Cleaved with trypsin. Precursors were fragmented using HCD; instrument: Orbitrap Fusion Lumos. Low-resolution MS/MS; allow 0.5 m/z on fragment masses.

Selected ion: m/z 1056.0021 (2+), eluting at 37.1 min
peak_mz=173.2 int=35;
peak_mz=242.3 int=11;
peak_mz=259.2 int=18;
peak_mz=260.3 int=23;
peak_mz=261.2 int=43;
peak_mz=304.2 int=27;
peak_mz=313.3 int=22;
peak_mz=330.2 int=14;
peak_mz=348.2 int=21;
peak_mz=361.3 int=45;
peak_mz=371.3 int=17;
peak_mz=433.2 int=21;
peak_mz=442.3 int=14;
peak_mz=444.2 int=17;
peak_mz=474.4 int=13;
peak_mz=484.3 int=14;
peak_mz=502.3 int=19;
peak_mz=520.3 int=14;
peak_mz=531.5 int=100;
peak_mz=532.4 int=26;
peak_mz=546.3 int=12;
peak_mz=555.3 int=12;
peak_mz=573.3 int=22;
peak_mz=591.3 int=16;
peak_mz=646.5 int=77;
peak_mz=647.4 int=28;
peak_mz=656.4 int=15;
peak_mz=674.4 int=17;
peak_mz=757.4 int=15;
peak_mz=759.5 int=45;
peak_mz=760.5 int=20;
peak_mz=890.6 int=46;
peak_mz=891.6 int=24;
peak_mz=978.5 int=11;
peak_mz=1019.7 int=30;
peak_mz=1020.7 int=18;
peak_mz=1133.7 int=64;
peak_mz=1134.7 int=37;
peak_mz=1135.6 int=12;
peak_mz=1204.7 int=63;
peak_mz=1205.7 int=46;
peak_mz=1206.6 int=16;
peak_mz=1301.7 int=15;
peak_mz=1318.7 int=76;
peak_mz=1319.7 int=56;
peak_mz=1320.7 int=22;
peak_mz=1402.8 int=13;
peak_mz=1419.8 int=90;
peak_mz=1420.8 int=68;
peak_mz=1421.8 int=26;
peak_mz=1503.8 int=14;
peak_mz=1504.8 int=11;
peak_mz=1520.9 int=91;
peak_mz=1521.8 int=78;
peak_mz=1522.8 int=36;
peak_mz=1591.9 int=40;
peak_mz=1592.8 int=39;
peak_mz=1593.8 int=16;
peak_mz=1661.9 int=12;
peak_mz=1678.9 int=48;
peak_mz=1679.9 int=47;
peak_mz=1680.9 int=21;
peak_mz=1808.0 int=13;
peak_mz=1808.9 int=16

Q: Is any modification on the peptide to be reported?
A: No, nothing to report.

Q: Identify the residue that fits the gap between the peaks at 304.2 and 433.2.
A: Subtraction gives 129.0, which matches the residue mass of glutamate (E) (129.0).

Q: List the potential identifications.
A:
1. TAMESATTNANEMIDGLTLK (0.99)

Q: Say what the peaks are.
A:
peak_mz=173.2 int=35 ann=b2;
peak_mz=242.3 int=11 ann=y2-H2O;
peak_mz=259.2 int=18 ann=?;
peak_mz=260.3 int=23 ann=y2;
peak_mz=261.2 int=43 ann=?;
peak_mz=304.2 int=27 ann=b3;
peak_mz=313.3 int=22 ann=?;
peak_mz=330.2 int=14 ann=?;
peak_mz=348.2 int=21 ann=?;
peak_mz=361.3 int=45 ann=y3;
peak_mz=371.3 int=17 ann=?;
peak_mz=433.2 int=21 ann=b4;
peak_mz=442.3 int=14 ann=?;
peak_mz=444.2 int=17 ann=?;
peak_mz=474.4 int=13 ann=y4;
peak_mz=484.3 int=14 ann=?;
peak_mz=502.3 int=19 ann=b5-H2O;
peak_mz=520.3 int=14 ann=b5;
peak_mz=531.5 int=100 ann=y5;
peak_mz=532.4 int=26 ann=y5 iso1;
peak_mz=546.3 int=12 ann=?;
peak_mz=555.3 int=12 ann=?;
peak_mz=573.3 int=22 ann=b6-H2O;
peak_mz=591.3 int=16 ann=b6;
peak_mz=646.5 int=77 ann=y6;
peak_mz=647.4 int=28 ann=y6 iso1;
peak_mz=656.4 int=15 ann=?;
peak_mz=674.4 int=17 ann=b7-H2O;
peak_mz=757.4 int=15 ann=?;
peak_mz=759.5 int=45 ann=y7;
peak_mz=760.5 int=20 ann=y7 iso1;
peak_mz=890.6 int=46 ann=y8;
peak_mz=891.6 int=24 ann=y8 iso1;
peak_mz=978.5 int=11 ann=b10;
peak_mz=1019.7 int=30 ann=y9;
peak_mz=1020.7 int=18 ann=y9 iso1;
peak_mz=1133.7 int=64 ann=y10;
peak_mz=1134.7 int=37 ann=y10 iso1;
peak_mz=1135.6 int=12 ann=?;
peak_mz=1204.7 int=63 ann=y11;
peak_mz=1205.7 int=46 ann=y11 iso1;
peak_mz=1206.6 int=16 ann=?;
peak_mz=1301.7 int=15 ann=y12-NH3;
peak_mz=1318.7 int=76 ann=y12;
peak_mz=1319.7 int=56 ann=y12 iso1;
peak_mz=1320.7 int=22 ann=?;
peak_mz=1402.8 int=13 ann=y13-NH3;
peak_mz=1419.8 int=90 ann=y13;
peak_mz=1420.8 int=68 ann=y13 iso1;
peak_mz=1421.8 int=26 ann=?;
peak_mz=1503.8 int=14 ann=y14-NH3;
peak_mz=1504.8 int=11 ann=y14-NH3 iso1;
peak_mz=1520.9 int=91 ann=y14;
peak_mz=1521.8 int=78 ann=y14 iso1;
peak_mz=1522.8 int=36 ann=?;
peak_mz=1591.9 int=40 ann=y15;
peak_mz=1592.8 int=39 ann=y15 iso1;
peak_mz=1593.8 int=16 ann=?;
peak_mz=1661.9 int=12 ann=y16-NH3;
peak_mz=1678.9 int=48 ann=y16;
peak_mz=1679.9 int=47 ann=y16 iso1;
peak_mz=1680.9 int=21 ann=?;
peak_mz=1808.0 int=13 ann=y17;
peak_mz=1808.9 int=16 ann=y17 iso1